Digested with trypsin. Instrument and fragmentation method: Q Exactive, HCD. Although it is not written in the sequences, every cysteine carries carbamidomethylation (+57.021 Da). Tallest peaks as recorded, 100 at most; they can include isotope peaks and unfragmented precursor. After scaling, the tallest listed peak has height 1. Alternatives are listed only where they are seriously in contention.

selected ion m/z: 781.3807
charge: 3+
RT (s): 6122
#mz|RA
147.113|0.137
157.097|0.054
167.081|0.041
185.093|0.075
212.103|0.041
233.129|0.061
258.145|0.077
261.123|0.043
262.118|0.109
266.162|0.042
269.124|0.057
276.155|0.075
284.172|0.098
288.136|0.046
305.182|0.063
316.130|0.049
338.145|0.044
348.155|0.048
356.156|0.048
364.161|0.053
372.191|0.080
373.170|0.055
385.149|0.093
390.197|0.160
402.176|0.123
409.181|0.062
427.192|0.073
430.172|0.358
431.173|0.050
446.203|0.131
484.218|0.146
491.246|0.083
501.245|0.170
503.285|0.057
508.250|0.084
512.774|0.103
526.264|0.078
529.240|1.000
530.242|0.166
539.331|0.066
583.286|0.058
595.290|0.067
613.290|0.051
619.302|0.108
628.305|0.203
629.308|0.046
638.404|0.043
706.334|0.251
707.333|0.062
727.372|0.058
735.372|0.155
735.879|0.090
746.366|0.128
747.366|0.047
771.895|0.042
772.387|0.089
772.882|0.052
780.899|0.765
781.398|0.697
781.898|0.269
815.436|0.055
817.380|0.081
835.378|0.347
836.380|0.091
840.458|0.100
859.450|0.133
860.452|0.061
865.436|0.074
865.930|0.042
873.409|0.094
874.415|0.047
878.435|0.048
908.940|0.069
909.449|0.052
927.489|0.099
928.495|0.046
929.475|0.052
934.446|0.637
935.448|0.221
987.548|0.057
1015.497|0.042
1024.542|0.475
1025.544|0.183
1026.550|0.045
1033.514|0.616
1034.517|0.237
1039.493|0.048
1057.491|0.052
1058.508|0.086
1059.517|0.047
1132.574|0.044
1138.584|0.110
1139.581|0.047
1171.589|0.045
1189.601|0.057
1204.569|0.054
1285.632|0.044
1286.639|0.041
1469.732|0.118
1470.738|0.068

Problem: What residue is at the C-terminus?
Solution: Lysine (K).

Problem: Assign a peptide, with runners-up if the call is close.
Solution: GGPGSAVSPYPSFNPSSDVAALHK
Probability: 0.90

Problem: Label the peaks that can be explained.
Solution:
147.113,y1
284.172,y2
539.331,y5
638.404,y6
840.458,y8
927.489,y9
1024.542,y10
512.774,y10²⁺
1138.584,y11
1285.632,y12
1469.732,y14
735.372,y14²⁺
865.436,y16²⁺
908.940,y17²⁺
212.103,b3
269.124,b4
356.156,b5
427.192,b6
526.264,b7
613.290,b8
873.409,b10
1057.491,b12
1204.569,b13
266.162,y2-H2O
338.145,b5-H2O
409.181,b6-H2O
508.250,b7-H2O
595.290,b8-H2O
1039.493,b12-H2O
258.145,SAV internal
348.155,SPY internal
373.170,SDVA internal
446.203,PSFN internal
735.879,y14²⁺ isotope
865.930,y16²⁺ isotope
874.415,b10 isotope
909.449,y17²⁺ isotope
928.495,y9 isotope
1025.544,y10 isotope
1026.550,y10 2nd isotope
1139.581,y11 isotope
1286.639,y12 isotope
1470.738,y14 isotope

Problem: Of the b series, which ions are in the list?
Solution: b3, b4, b5, b6, b7, b8, b10, b12 and b13.

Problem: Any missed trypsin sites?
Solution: No.

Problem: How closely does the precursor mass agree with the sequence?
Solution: Compared with the calculated m/z (781.3852), the error amounts to -5.8 ppm.